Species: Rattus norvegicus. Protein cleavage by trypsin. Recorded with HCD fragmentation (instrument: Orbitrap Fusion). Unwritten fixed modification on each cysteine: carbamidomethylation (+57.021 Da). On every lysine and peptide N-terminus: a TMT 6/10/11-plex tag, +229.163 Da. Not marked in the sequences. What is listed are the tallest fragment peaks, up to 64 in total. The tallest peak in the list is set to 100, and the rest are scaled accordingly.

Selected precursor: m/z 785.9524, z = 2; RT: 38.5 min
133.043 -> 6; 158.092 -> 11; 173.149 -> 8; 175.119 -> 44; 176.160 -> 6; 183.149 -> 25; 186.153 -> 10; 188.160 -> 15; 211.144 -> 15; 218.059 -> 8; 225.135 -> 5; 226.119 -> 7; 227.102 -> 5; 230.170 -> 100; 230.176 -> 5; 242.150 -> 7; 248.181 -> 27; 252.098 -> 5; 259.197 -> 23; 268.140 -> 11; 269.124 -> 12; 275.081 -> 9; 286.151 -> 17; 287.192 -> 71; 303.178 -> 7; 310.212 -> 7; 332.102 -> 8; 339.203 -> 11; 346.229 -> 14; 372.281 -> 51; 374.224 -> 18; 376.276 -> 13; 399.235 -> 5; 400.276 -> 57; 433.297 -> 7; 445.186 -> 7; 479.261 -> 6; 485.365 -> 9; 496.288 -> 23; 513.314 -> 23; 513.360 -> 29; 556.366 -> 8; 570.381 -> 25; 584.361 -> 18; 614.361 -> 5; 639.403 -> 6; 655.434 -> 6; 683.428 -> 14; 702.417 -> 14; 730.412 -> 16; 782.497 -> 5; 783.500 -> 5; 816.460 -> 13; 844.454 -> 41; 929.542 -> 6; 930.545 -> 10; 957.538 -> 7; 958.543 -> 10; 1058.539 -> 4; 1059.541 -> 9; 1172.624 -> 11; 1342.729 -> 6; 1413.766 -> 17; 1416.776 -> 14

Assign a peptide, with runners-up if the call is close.
GLLGCNITPLQR
Certainty: 99%

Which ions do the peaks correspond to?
{"C(cam) immonium": 133.043, "y1-NH3+": 158.092, "y1+": 175.119, "int(PL-CO)": 183.149, "int(PL)": 211.144, "int(GC)": 218.059, "whole tag": 230.170, "int(LQ)": 242.150, "a1+": 259.197, "int(CN)": 275.081, "y2-NH3+": 286.151, "b1+": 287.192, "y2+": 303.178, "int(GCN)": 332.102, "int(PLQ)": 339.203, "a2+": 372.281, "y3-NH3+": 399.235, "b2+": 400.276, "int(LGCN)": 445.186, "a3+": 485.365, "y4-NH3+": 496.288, "y4+": 513.314, "b3+": 513.360, "b4+": 570.381, "y5+": 614.361, "a5+": 702.417, "b5+": 730.412, "a6+": 816.460, "b6+": 844.454, "a7+": 929.542, "b7+": 957.538, "y9+": 1058.539}

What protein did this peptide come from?
26S proteasome non-ATPase regulatory subunit 9 (Psmd9, Q9WTV5), residues 211 to 222.